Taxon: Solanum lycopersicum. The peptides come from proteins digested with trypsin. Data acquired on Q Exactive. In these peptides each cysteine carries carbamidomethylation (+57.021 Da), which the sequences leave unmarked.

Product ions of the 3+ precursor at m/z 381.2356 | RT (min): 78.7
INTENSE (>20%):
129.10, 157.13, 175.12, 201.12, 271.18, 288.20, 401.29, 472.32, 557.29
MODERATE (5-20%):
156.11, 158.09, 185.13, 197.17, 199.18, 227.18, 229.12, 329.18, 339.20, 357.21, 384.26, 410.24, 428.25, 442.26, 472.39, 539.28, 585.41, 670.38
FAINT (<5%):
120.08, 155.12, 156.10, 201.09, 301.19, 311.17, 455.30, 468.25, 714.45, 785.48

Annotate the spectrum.
int LA-CO at 157.13, y1-NH3 at 158.09, y1 at 175.12, int LA at 185.13, int LL-CO at 199.18, int AE at 201.09, a2 at 201.12, int LL at 227.18, b2 at 229.12, y2-NH3 at 271.18, y2 at 288.20, int KAE-H2O at 311.17, int KAE at 329.18, b3-H2O at 339.20, b3 at 357.21, y3-NH3 at 384.26, y3 at 401.29, b4-H2O at 410.24, b4 at 428.25, int LKAE at 442.26, y4-NH3 at 455.30, y4 at 472.32, b5-H2O at 539.28, b5 at 557.29, y5 at 585.41, b6 at 670.38, y6 at 714.45, y7 at 785.48

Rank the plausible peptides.
DLKAELALLR
ID confidence: 99%
Competing matches: nothing close

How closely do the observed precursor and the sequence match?
The error is -1.5 ppm relative to the theoretical m/z of 381.2362.

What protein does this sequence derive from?
Similar to 60S ribosomal protein L35 (LOC778319, Q53U38), residues 23 to 32; the same sequence is also encoded elsewhere (other genes: 2).

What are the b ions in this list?
b2, b3, b4, b5 and b6.